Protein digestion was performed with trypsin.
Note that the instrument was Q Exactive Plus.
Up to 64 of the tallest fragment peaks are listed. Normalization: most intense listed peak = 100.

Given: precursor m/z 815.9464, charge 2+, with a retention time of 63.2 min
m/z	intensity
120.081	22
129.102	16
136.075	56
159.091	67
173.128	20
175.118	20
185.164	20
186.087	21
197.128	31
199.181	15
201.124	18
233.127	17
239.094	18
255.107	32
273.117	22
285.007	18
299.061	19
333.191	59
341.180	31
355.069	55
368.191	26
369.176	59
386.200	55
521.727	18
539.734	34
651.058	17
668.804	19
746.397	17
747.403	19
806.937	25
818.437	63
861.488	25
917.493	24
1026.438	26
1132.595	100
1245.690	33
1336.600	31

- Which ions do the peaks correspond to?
  y10 1132.595, Imm-W 159.091, y7 818.437, y2 333.191, b4-NH3 369.176, b4 386.200, y11 1245.690, b3-H2O 255.107, b4-H2O 368.191, prec-H2O++ 806.937, y8 917.493, b3 273.117, b2 186.087, int(SL-CO) 173.128, int(SL) 201.124, y1-H2O 129.102

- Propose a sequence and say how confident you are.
  #1 QGSLISQVGSLEVWK	near certain, 99%

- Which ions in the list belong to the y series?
  y2, y7, y8, y10 and y11.